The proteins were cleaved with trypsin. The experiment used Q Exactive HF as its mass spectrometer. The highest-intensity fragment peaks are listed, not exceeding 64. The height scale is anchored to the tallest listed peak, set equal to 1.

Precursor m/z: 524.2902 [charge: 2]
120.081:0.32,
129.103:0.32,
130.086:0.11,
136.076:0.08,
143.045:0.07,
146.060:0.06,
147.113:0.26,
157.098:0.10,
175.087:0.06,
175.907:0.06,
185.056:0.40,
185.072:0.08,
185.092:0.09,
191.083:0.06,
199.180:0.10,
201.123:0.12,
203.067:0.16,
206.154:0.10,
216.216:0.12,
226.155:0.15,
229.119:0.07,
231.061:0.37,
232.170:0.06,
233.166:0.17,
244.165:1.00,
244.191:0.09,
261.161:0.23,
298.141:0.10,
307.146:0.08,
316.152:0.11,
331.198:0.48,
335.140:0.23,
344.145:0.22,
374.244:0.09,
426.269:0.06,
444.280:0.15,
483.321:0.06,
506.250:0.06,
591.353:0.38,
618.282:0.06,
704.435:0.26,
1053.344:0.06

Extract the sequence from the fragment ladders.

Precursor m/z 524.2902 at 2+ works out to 1046.566 Da neutral mass.

y-ion ladder, read starting at the C-terminus, from H2O plus a proton (19.018):
y1 147.113: +128.095 = K
y2 244.165: +97.052 = P
y3 331.198: +87.033 = S
y4 444.280: +113.082 = L/I
y5 591.353: +147.073 = F
y6 704.435: +113.082 = L/I
Step from the final y ion to the whole peptide (MH+): 343.14 = a gap, left open

Starting from a proton (1.007), the b series reads from the N-terminus:
b2 231.061: +230.054 = perhaps D + D
b3 344.145: +113.084 = L/I

Partial sequence: <230.054>LLFLSPK. L is written for L/I.

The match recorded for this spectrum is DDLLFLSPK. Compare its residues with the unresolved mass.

230.054 Da is DD, whose residues add up to 230.054.
Calculated mass 1046.565 Da; observed 1046.566 Da.

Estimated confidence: firm, 99%
Labelled peaks:
| m/z | ion |
|---|---|
| 147.11 | y1+ |
| 244.17 | y2+ |
| 331.20 | y3+ |
| 444.28 | y4+ |
| 591.35 | y5+ |
| 704.44 | y6+ |
| 231.06 | b2+ |
| 344.15 | b3+ |
| 129.10 | y1-H2O+ |
| 130.09 | y1-NH3+ |
| 226.16 | y2-H2O+ |
| 426.27 | y4-H2O+ |
| 203.07 | a2+ |
| 316.15 | a3+ |
| 157.10 | internal-SP-CO |
| 185.09 | internal-SP |
| 201.12 | internal-LS |
| 229.12 | internal-DL |
| 233.17 | internal-LF-CO |
| 261.16 | internal-LF |
| 374.24 | internal-LLF |
| 120.08 | imm. F |